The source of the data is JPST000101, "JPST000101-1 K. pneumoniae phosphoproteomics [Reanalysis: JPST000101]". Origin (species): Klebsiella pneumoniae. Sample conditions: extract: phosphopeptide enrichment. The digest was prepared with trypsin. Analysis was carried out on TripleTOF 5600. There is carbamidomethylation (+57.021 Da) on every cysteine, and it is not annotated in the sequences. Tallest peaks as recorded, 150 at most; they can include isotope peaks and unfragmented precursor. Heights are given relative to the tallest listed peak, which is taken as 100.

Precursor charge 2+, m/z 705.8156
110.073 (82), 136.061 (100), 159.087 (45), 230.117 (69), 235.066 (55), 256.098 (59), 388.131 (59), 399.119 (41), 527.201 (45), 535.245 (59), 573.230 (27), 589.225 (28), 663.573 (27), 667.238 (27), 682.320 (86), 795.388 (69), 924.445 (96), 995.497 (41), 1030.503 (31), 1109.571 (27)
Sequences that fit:
* ADDNAELFTGSDR, highly likely, 90%
Mods: none; Chemical formula: C57H87N17O25; Calculated mass: 1409.6059 Da; Mass error: +7.6 ppm; Bond coverage: 5 of 12; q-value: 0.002; Source protein: Catalase-peroxidase (katG, A6T9H9); Protein positions: 656-668; Measured neutral mass: 1409.617 Da; Order taken from the database: A1-N4, T9-R13
Fragment ions: 535.245 is y5 | 682.320 is y6 | 795.388 is y7 | 924.445 is y8 | 995.497 is y9 | 399.119 is b4-NH3